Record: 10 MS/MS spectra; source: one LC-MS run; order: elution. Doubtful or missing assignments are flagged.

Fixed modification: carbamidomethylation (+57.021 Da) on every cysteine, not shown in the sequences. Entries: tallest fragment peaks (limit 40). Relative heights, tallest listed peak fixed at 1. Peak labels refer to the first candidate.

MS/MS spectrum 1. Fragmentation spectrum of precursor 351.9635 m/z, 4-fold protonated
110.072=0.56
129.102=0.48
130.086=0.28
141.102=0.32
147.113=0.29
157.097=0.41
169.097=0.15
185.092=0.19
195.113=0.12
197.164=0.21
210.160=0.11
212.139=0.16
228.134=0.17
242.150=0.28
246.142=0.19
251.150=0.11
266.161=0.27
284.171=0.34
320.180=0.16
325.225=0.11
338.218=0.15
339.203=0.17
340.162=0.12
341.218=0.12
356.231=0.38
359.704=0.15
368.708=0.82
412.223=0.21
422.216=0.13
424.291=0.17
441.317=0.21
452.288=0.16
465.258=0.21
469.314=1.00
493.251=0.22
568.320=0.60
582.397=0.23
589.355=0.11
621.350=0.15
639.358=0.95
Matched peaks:
469.31,b4
639.36,y6
368.71,y7++
568.32,y5
110.07,immonium H
129.10,y1-H2O
157.10,internal SP-CO
356.23,b3
284.17,y2
141.10,internal PA-CO
147.11,y1
130.09,y1-NH3
242.15,internal QL
266.16,y2-H2O
582.40,b5
412.22,y8++
441.32,a4
185.09,internal SP
246.14,y7+++
228.13,internal VQ
339.20,b3-NH3
320.18,y6++
452.29,b4-NH3
621.35,b12-NH3++
169.10,internal PA
338.22,b3-H2O
422.22,internal GNLH
340.16,internal PAGN
341.22,internal VQL
210.16,b2-H2O
251.15,internal LH
Peptide call: KVQLLSPAGNLHK
Probability: 99%

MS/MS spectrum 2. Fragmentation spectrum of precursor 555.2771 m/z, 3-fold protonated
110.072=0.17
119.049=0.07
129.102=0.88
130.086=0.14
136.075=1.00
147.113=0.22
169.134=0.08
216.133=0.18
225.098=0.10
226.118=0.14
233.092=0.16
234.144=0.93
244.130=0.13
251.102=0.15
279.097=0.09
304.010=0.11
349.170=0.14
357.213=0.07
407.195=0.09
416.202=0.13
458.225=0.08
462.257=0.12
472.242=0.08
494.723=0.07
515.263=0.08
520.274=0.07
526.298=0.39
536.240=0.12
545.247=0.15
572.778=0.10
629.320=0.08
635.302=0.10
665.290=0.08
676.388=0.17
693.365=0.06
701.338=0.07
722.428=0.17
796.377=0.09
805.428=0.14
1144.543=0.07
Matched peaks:
136.08,immonium Y
234.14,y2
129.10,y1-H2O
147.11,y1
216.13,y2-H2O
110.07,immonium H
676.39,y6
251.10,a2
545.25,b9++
805.43,y7
349.17,y3
130.09,y1-NH3
244.13,internal DK
536.24,b9-H2O++
462.26,y4
635.30,b5
225.10,internal SH
572.78,y10++
279.10,b2
407.20,b3
515.26,y9++
629.32,y11++
472.24,internal DKID
1144.54,y10
357.21,internal DKI
520.27,b4
494.72,b8++
693.37,y12++
Peptide call: YDKIDSHETILDSK
Probability: 99%

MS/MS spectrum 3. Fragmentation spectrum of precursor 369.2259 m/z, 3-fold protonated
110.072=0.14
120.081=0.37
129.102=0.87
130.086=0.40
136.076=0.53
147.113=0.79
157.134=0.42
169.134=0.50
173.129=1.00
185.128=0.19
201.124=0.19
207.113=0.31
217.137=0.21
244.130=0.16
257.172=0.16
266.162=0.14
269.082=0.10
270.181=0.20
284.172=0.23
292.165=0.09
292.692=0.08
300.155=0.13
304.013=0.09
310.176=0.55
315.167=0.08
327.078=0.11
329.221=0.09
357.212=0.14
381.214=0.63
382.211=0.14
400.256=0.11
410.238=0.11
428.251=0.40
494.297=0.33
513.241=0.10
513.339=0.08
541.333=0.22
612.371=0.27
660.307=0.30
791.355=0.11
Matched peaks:
129.10,y1-H2O
147.11,y1
381.21,y3
310.18,y2
136.08,immonium Y
157.13,a2
130.09,y1-NH3
428.25,b4
494.30,y4
612.37,b6
541.33,b5
185.13,b2
244.13,internal KD
357.21,internal LKD
300.16,internal DLA
400.26,a4
410.24,b4-H2O
292.17,y2-H2O
513.34,a5
Peptide call: ALKDLAIAYK
Probability: 99%

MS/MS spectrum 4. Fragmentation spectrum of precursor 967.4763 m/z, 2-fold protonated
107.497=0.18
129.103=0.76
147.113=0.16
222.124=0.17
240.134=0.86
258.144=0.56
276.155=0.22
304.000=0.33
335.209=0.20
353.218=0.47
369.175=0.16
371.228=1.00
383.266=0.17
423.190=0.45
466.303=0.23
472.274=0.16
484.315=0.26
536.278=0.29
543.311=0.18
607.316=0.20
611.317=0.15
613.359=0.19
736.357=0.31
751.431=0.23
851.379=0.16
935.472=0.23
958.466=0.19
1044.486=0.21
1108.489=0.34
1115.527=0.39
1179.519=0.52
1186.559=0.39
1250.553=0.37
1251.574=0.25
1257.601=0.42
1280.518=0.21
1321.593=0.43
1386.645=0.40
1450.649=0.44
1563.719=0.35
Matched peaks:
371.23,b3
240.13,b2-H2O
129.10,y1-H2O
258.14,b2
1179.52,y10
353.22,b3-H2O
423.19,y3
1450.65,y13
1321.59,y12
1257.60,y12-CH4SO
1386.65,y13-CH4SO
1186.56,y11-CH4SO
1115.53,y10-CH4SO
1250.55,y11
1563.72,y14
1108.49,y9
736.36,y6
536.28,y4
484.32,b4
466.30,b4-H2O
935.47,precursor-CH4SO++
276.16,y2
1044.49,y9-CH4SO
607.32,y5
613.36,b5
958.47,precursor-H2O++
543.31,y5-CH4SO
851.38,y7
147.11,y1
472.27,y4-CH4SO
Peptide call: EKLLEAAAEQDEALM(ox)EK
Probability: 99%

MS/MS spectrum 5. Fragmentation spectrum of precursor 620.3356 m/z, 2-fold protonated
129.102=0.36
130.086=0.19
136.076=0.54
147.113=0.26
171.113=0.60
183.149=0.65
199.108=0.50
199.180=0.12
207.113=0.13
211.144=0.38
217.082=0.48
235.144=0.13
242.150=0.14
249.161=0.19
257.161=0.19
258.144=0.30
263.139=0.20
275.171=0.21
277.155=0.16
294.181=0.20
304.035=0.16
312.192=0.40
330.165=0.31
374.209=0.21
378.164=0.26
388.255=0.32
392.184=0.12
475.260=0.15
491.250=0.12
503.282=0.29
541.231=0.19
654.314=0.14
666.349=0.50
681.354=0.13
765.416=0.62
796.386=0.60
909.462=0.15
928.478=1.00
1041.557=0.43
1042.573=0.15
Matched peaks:
928.48,y7
183.15,internal PL-CO
765.42,y6
171.11,a2
136.08,immonium Y
199.11,b2
666.35,y5
1041.56,y8
312.19,b3
211.14,internal PL
129.10,y1-H2O
388.26,y3
258.14,y2-NH3
503.28,y4
147.11,y1
378.16,internal VYD
275.17,y2
374.21,y6-H2O++
263.14,internal YV
294.18,b3-H2O
249.16,internal LY-CO
130.09,y1-NH3
541.23,internal YVYD
257.16,y2-H2O
277.16,internal LY
475.26,b4
242.15,internal LQ
235.14,internal YV-CO
392.18,internal YDL
491.25,internal VYDL
Peptide call: TPLYVYDLQK
Probability: 99%

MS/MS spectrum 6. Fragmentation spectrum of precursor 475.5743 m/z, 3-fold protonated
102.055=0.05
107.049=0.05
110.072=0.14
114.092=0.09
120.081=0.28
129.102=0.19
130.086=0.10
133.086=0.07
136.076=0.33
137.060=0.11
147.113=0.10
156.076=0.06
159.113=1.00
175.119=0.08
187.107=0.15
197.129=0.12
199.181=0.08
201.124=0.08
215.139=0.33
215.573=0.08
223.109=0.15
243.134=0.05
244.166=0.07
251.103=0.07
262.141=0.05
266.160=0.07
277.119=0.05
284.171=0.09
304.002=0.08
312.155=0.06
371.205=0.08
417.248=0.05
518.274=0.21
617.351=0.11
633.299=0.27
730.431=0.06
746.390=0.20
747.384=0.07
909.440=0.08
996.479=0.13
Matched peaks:
159.11,a2
136.08,immonium Y
215.14,internal EL-CO
120.08,immonium F
633.30,y5
518.27,y4
746.39,y6
129.10,y1-H2O
187.11,b2
223.11,internal SY-CO
110.07,immonium H
996.48,y8
147.11,y1
130.09,y1-NH3
284.17,y2
909.44,y7
201.12,internal LS
371.21,y3
266.16,y2-H2O
251.10,internal SY
102.06,immonium E
243.13,internal EL
Peptide call: SVELSYLDFSHK
Probability: 99%

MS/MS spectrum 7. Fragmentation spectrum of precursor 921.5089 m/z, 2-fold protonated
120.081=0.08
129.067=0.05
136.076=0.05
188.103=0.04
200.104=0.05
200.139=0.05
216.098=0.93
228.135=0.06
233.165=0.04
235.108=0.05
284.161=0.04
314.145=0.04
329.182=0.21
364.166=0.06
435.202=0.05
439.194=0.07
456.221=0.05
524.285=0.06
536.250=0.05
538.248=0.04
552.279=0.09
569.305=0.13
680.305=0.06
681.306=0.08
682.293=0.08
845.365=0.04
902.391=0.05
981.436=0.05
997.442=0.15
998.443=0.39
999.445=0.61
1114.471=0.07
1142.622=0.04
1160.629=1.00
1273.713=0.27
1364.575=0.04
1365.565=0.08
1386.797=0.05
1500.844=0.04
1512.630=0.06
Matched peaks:
1160.63,y12
216.10,internal GAS
1273.71,y13
569.31,b6
552.28,b6-NH3
439.19,b5-NH3
1386.80,y14
456.22,b5
314.15,internal AQN
1500.84,y15
1142.62,y12-H2O
Peptide call: AAAQNIIPTSTGASGTLIR
Probability: 60%

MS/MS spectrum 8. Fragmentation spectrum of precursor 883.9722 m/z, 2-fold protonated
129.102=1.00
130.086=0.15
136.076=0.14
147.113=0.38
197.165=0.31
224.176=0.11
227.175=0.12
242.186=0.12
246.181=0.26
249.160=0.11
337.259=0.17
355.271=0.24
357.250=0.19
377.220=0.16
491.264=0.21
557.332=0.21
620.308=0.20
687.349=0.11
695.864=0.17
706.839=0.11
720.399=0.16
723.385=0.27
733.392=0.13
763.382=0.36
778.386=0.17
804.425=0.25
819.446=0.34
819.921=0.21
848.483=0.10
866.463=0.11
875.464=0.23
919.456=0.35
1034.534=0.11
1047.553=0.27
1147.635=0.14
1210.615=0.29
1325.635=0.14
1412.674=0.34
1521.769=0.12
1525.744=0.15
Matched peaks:
129.10,y1-H2O
147.11,y1
763.38,y13++
919.46,y8
1412.67,y12
1210.62,y10
1047.55,y9
246.18,y2
804.43,y7
355.27,b3
875.46,precursor-NH3++
819.92,y14++
491.26,y4
557.33,b5
620.31,y5
337.26,b3-H2O
695.86,b12++
377.22,y3
720.40,b6
130.09,y1-NH3
1525.74,y13
1325.64,y11
1147.64,b10
136.08,immonium Y
733.39,y6
227.18,internal LL
242.19,b2
1521.77,b13
706.84,y12++
687.35,b12-NH3++
224.18,b2-H2O
848.48,b7
Peptide call: KLLSDYKDAIENMVK
Probability: 99%

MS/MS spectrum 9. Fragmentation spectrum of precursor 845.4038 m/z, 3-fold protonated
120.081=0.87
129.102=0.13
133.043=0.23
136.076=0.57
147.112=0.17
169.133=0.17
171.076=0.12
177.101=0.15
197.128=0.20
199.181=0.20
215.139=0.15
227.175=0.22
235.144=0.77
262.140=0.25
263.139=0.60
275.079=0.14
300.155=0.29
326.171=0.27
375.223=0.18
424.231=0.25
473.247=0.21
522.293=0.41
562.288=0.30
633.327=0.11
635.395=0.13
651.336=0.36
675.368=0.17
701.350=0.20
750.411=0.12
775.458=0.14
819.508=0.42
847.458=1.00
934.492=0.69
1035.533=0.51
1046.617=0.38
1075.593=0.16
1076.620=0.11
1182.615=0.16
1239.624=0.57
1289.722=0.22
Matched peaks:
847.46,y7
120.08,immonium F
235.14,a2
934.49,y8
263.14,b2
136.08,immonium Y
1239.62,y11
1035.53,y9
522.29,y4
651.34,y5
562.29,b5
300.16,internal LGE
326.17,y5++
424.23,y7++
262.14,y2
133.04,immonium C(cam)
701.35,internal PVEFLD
197.13,internal PV
375.22,y3
675.37,b6
147.11,y1
169.13,internal PV-CO
1182.62,y10
275.08,internal NC
129.10,y1-H2O
750.41,y6
633.33,y5-H2O
Peptide call: YVLGEINCSCVGFTSPVEFLDK
Probability: 99%

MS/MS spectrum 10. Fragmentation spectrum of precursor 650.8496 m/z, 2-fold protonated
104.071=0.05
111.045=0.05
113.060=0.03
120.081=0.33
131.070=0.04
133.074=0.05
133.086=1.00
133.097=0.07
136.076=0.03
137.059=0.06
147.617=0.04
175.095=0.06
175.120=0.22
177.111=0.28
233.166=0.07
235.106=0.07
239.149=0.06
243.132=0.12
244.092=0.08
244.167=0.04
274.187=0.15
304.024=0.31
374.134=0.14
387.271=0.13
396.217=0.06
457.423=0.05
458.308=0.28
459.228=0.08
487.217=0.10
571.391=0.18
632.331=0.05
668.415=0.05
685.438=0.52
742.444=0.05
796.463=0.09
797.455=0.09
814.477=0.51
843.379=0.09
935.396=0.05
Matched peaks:
685.44,y6
814.48,y7
120.08,immonium F
458.31,y4
175.12,y1
571.39,y5
274.19,y2
374.13,b3
387.27,y3
243.13,internal LE
487.22,b4
843.38,b7
796.46,y7-H2O
797.46,y7-NH3
244.09,internal EN
Peptide call: (pyro)-QDFLENLAIVR
Probability: 99%

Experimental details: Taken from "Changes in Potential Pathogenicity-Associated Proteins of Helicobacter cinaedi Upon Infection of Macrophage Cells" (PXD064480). Organism of origin: Helicobacter cinaedi CCUG 18818 = ATCC BAA-847. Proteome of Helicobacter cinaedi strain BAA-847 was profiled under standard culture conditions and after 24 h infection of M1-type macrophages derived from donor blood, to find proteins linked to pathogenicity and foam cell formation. Recorded for this sample: strain: ATCC BAA-847. The proteins underwent trypsin digestion. Note that the instrument was Q Exactive HF.